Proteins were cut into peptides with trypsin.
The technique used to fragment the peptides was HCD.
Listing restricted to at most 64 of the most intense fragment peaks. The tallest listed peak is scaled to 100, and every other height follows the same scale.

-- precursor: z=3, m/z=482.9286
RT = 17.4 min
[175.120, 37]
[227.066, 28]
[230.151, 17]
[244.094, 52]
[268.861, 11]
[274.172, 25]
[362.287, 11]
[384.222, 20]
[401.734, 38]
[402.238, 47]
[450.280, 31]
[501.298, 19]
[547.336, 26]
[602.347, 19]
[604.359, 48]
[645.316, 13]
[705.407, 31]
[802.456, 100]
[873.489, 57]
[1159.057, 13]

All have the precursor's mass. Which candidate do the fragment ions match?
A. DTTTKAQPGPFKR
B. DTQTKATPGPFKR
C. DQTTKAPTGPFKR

Answer C: DQTTKAPTGPFKR.

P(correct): 0.99
Ions assigned: 175.120: y1, 227.066: b2-NH3, 230.151: int TK, 244.094: b2, 274.172: y4^2, 401.734: y7^2, 402.238: int TTKA, 450.280: y3, 501.298: y9^2, 547.336: y4, 602.347: y11^2, 604.359: y5, 645.316: b6, 705.407: y6, 802.456: y7, 873.489: y8